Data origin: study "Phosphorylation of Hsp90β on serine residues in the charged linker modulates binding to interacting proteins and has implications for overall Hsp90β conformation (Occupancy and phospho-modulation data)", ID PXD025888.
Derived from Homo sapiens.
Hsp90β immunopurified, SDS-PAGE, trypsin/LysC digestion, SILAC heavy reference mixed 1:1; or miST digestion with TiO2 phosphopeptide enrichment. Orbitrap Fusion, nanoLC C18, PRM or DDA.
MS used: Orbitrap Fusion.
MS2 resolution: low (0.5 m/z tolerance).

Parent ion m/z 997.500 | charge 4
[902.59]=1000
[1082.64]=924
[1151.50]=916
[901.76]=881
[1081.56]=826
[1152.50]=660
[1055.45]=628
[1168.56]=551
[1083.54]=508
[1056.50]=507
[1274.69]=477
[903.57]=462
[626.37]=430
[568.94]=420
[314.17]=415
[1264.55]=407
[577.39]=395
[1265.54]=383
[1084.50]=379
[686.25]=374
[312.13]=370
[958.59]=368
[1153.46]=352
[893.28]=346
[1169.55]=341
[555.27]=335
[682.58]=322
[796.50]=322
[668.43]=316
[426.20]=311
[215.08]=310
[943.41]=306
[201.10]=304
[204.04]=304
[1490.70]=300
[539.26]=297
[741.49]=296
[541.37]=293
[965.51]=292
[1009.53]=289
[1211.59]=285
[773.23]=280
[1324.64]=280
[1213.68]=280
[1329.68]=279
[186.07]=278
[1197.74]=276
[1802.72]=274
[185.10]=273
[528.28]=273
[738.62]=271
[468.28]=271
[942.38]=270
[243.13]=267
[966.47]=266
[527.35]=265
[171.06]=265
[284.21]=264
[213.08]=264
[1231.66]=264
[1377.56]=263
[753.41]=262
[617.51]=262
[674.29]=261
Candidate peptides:
* GILDYNHEILGQQINDFTLPDVNLIGEHSDAAELGR[+10.0083] (0.99)
Modifications: a heavy SILAC label on R36
Calculated mass: 3985.9685 Da
Intensity explained: 39%
Backbone bonds with an ion: 17 of 35
Taxon: Homo sapiens
Precursor neutral mass: 3985.971 Da
Order taken from the database: G1-I2, D4-E8, G11-D16, F17-T18, P20-N23, G26-E27, H28-D30, L34-G35
Annotated peaks: 1082.64: y(20)++, 1151.50: y(11)+, 1152.50: y(11)+ isotope, 1055.45: b(9)+, 1168.56: b(10)+, 1056.50: b(9)+ isotope, 626.37: y(6)+, 1264.55: y(12)+, 1265.54: y(12)+ isotope, 958.59: y(18)++, 1169.55: b(10)+ isotope, 555.27: y(5)+, 741.49: b(13)++ or y(7)+, 965.51: y(9)+, 1211.59: b(33)+++, 1802.72: y(17)+, 185.10: y(1)+, 528.28: b(9)++, 942.38: b(8)+, 243.13: y(4)++, 171.06: b(2)+, 284.21: b(3)+, 1377.56: y(13)+